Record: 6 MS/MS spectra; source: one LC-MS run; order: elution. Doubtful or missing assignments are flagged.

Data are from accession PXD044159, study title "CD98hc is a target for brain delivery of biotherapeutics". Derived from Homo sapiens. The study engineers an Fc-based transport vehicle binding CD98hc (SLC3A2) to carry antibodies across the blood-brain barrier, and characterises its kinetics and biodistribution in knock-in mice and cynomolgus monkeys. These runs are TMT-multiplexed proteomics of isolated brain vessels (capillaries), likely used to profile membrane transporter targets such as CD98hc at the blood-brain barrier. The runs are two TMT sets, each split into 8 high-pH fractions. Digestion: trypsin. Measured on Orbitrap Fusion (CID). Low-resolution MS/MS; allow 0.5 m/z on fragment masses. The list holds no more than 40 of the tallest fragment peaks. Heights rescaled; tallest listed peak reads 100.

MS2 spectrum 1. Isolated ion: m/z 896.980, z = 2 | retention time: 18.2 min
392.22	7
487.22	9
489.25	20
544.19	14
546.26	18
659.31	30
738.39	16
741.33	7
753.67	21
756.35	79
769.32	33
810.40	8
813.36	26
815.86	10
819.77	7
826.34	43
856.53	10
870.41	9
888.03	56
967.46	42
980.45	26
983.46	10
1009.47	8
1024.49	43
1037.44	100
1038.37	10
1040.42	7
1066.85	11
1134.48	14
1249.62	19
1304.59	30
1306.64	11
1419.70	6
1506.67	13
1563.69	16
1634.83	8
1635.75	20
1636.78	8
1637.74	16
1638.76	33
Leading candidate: (+229.16)-GP(+15.99)SGPQGPGGPP(+15.99)GP(+15.99)K(+229.16)
Certainty: 75%
Measured neutral mass: 1791.945 Da
Ion assignments:
b3	487.22
y2	489.25
b4	544.19
y3	546.26
y4	659.31
y5-H2O	738.39
a6	741.33
y14^2+	753.67
y5	756.35
b6	769.32
y6	813.36
b7	826.34
y7	870.41
precursor-H2O^2+	888.03
y8	967.46
b9	980.45
a10	1009.47
y9	1024.49
b10	1037.44
b10 isotope	1038.37
b11	1134.48
y11	1249.62
b13	1304.59
y12	1306.64
y14	1506.67

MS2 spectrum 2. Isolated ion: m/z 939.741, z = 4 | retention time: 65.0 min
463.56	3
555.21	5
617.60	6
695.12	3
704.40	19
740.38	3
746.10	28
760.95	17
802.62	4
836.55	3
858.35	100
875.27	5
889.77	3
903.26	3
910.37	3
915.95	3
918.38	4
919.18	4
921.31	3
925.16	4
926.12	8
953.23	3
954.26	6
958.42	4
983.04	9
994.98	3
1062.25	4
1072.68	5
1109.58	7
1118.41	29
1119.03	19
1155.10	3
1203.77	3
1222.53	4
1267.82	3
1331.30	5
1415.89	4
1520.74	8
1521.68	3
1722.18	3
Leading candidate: (+229.16)-GDTGPP(+15.99)GPQGLQGLP(+15.99)GTGGPP(+15.99)GENGK(+229.16)PGEP(+15.99)GPK(+229.16)
Certainty: 10%
Also possible: (+229.16)-GDTGPP(+15.99)GPQGLQGLP(+15.99)GTGGPP(+15.99)GENGK(+229.16)P(+15.99)GEPGPK(+229.16), 10%; (+229.16)-GDTGPP(+15.99)GPQGLQGLP(+15.99)GTGGPPGENGK(+229.16)P(+15.99)GEP(+15.99)GPK(+229.16), 5%
The fragments leave the site open.
Measured neutral mass: 3754.935 Da
Ion assignments (first sequence):
b13^2+	704.40
y19^3+	746.10
b14^2+	760.95
b18-H2O^2+	915.95
b18^2+	925.16
y14^2+	926.12
y16^2+	983.04
y18^2+	1062.25
b10	1109.58
y19^2+	1118.41
y21^2+	1203.77
b11	1222.53
y22^2+	1267.82
b26^2+	1415.89
b14	1520.74
b14 isotope	1521.68

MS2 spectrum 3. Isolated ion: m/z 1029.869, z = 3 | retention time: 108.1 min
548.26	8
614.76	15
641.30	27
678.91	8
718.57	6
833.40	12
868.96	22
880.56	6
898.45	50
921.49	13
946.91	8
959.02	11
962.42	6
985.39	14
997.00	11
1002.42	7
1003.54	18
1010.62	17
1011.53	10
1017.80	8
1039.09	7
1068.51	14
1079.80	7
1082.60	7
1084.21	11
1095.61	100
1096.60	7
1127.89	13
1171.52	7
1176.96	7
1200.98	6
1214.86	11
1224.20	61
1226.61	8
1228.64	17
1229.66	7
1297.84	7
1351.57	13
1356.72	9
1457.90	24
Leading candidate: (+229.16)-GPSGLP(+15.99)GSP(+15.99)GP(+15.99)P(+15.99)GPP(+15.99)GIQGPAGLDGLDGK(+229.16)
Certainty: 35%
Measured neutral mass: 3086.585 Da
Ion assignments:
y3	548.26
y11^2+	614.76
b5	641.30
y12^2+	678.91
y5	718.57
y6	833.40
y16^2+	868.96
b8-H2O	880.56
b8	898.45
b18-H2O^2+	921.49
b19^2+	959.02
y8	1003.54
y19^2+	1010.62
y20^2+	1039.09
b10	1068.51
y21^2+	1095.61
b23^2+	1127.89
y10	1171.52
y24^2+	1224.20
y11	1228.64
y11 isotope	1229.66
b13	1351.57
y12	1356.72

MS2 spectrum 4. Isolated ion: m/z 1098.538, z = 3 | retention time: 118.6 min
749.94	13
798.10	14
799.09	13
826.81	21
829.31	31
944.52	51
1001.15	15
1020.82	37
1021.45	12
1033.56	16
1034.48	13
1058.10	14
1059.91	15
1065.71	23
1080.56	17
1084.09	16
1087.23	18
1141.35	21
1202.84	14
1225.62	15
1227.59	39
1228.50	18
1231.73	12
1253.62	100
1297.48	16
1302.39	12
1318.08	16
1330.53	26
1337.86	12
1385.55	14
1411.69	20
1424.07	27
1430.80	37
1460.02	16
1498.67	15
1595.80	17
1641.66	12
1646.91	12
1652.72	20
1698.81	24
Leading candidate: (+229.16)-GFP(+15.99)GPP(+15.99)GPDGLP(+15.99)GSMGPP(+15.99)GTPSVDHGFLVTR
Certainty: 35%
Measured neutral mass: 3292.592 Da
Ion assignments:
y14^2+	749.94
y16^2+	826.81
y7	829.31
y8	944.52
y20^2+	1020.82
a11	1225.62
y11	1227.59
y11 isotope	1228.50
y25-H2O^2+	1231.73
b11	1253.62
y26^2+	1297.48
b26^2+	1330.53
y13	1385.55
y29^2+	1430.80
y14	1498.67
y15	1595.80
b15	1641.66
y16	1652.72
b16	1698.81

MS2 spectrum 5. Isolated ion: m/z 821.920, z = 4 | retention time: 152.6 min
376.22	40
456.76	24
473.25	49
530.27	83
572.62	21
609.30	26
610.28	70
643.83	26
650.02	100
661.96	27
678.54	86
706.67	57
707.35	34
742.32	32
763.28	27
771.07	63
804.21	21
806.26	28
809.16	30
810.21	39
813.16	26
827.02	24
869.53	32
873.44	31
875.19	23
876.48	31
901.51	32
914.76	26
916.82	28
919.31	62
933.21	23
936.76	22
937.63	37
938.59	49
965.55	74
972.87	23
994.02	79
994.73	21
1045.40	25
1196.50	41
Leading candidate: ELEQVC(+57.02)NPIISGLYQGAGGPGPGGFGAQGPK(+229.16)
Certainty: 90%
Mods: carbamidomethylation on C6 and a TMT 6/10/11-plex tag on K31 | Formula: C142[13C]4H227N38[15N]O45S | Cleavages seen: 11 of 30 | Protein: Heat shock 70 kDa protein 1A (HSPA1A, P0DMV8) | Species: Homo sapiens | Measured neutral mass: 3283.651 Da | Residues the ladder does not order: E1-I10, S11-G12, Y14-Q15, P20-Q28
Ion assignments:
y1	376.22
y2	473.25
y3	530.27
y12^2+	650.02
y13^2+	678.54
y15^2+	742.32
y16^2+	771.07
b16^2+	901.51
y18^2+	916.82
b17^2+	936.76
b18^2+	965.55
y19^2+	972.87
b19^2+	994.02
y21^2+	1045.40
b10	1196.50

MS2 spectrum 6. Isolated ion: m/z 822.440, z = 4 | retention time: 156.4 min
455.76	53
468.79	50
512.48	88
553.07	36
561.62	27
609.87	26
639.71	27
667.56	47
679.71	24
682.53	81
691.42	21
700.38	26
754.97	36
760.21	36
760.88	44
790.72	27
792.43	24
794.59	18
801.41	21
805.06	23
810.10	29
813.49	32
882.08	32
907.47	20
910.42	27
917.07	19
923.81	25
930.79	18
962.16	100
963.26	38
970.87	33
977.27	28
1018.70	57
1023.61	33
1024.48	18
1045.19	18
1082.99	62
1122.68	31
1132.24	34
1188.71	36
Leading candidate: (+229.16)-DLQNPIIVQLC(+57.02)DQWDNPAPVQHVK(+229.16) isolated at M+1
Certainty: 85%
Mods: a TMT 6/10/11-plex tag on the N-terminus, carbamidomethylation on C11 and a TMT 6/10/11-plex tag on K24 | Formula: C141[13C]8H235N37[15N]2O42S | Cleavages seen: 11 of 23 | Protein: Structural maintenance of chromosomes flexible hinge domain-containing protein 1 (SMCHD1, A6NHR9) | Species: Homo sapiens | Measured neutral mass: 3285.731 Da (M+1 peak) | Residues the ladder does not order: D1-N4, P5-I6, D12-W14, P17-A18, P19-K24
Ion assignments:
y6^2+	468.79
y8^2+	553.07
y9^2+	609.87
y10^2+	667.56
y15^3+	679.71
b4	700.38
y13^2+	882.08
b6	910.42
y14^2+	962.16
b14^2+	977.27
y15^2+	1018.70
b7	1023.61
b7 isotope	1024.48
b8	1122.68
y17^2+	1132.24
y18^2+	1188.71